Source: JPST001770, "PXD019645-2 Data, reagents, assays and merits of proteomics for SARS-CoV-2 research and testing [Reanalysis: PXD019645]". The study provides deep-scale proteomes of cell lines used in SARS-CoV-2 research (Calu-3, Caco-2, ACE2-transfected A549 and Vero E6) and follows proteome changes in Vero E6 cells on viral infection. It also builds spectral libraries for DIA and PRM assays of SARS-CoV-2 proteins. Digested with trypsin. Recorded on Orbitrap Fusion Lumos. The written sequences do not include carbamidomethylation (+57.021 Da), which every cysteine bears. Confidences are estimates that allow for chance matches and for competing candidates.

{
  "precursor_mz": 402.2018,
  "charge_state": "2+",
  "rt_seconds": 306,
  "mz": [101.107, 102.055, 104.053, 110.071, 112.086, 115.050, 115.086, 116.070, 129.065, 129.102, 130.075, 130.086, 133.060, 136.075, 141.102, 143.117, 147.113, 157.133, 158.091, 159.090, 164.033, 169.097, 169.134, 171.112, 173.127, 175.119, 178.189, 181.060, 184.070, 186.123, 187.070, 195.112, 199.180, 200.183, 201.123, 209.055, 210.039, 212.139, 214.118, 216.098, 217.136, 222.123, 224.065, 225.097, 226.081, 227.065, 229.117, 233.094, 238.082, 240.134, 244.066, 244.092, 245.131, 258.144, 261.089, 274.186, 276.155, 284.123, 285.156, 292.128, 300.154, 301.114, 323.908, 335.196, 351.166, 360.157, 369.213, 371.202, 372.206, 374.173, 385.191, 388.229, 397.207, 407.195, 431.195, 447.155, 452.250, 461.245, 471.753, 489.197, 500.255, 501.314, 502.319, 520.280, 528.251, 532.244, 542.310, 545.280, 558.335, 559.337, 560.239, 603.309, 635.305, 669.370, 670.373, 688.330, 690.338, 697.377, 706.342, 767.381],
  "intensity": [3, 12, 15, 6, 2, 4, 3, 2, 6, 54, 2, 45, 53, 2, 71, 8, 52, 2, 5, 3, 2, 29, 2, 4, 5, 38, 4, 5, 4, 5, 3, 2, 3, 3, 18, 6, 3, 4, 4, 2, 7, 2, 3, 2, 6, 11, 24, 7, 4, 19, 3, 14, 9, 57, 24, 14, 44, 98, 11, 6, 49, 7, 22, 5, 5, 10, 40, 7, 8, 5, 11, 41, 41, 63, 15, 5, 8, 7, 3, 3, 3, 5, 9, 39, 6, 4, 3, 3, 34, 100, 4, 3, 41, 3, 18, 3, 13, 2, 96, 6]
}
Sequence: PADIMEK
Conf.: 99%
Formula: C34H58N8O12S
Error: -0.6 ppm
Intensity explained: 61%
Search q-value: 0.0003
Precursor neutral mass: 802.389 Da
Peak labels: Imm-K 101.107, Imm-E 102.055, Imm-M 104.053, y(1)-H2O 129.102, y(1)-NH3 130.086, a(2) 141.102, y(1) 147.113, b(2) 169.097, internal AD 187.070, internal DI-CO 201.123, internal IM-CO 217.136, internal DI 229.117, internal ME-CO 233.094, internal IM 245.131, y(2)-H2O 258.144, internal ME 261.089, y(2) 276.155, b(3) 284.123, internal ADI 300.154, internal DIM 360.157, a(4) 369.213, internal IME 374.173, b(4) 397.207, y(3) 407.195, internal ADIM 431.195, internal DIME 489.197, a(5) 500.255, y(4) 520.280, b(5) 528.251, y(5) 635.305, y(6)-H2O 688.330, y(6) 706.342